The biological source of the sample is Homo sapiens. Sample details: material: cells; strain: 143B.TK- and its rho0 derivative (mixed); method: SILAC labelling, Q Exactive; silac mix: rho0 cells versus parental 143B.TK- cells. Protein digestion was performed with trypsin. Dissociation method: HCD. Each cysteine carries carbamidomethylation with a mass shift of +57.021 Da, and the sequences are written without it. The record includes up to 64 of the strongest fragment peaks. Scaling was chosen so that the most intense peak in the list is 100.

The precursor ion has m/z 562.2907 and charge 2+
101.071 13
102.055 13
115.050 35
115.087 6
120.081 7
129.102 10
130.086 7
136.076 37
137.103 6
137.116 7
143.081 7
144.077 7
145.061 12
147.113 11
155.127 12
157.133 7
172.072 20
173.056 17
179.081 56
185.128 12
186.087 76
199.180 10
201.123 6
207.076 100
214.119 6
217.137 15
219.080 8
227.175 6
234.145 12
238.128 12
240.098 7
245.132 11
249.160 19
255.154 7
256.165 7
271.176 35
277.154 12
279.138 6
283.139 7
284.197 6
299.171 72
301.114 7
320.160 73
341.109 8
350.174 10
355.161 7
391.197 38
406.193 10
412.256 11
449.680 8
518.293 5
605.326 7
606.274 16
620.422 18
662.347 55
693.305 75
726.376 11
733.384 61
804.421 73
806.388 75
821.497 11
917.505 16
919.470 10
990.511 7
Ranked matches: {"[Carbamyl]-YLAAGSSNAVK": "99%"}
Chemical formula: C48H78N14O17; Theoretical neutral mass: 1122.5669 Da; Precursor error: -0.1 ppm; Explained intensity: 41%; Bonds covered: 7 of 10; Protein match: Rab-like protein 3 (RABL3, Q5HYI8); Order taken from the database: S7-V10
Annotated peaks: b1 207.076, b2 320.160, y9 804.421, y8 733.384, a1 179.081, y7 662.347, b3 391.197, imm(Y) 136.076, y10 917.505, y1 147.113, y1-H2O 129.102, y1-NH3 130.086, internal-LAA 256.165, y6 605.326, y5 518.293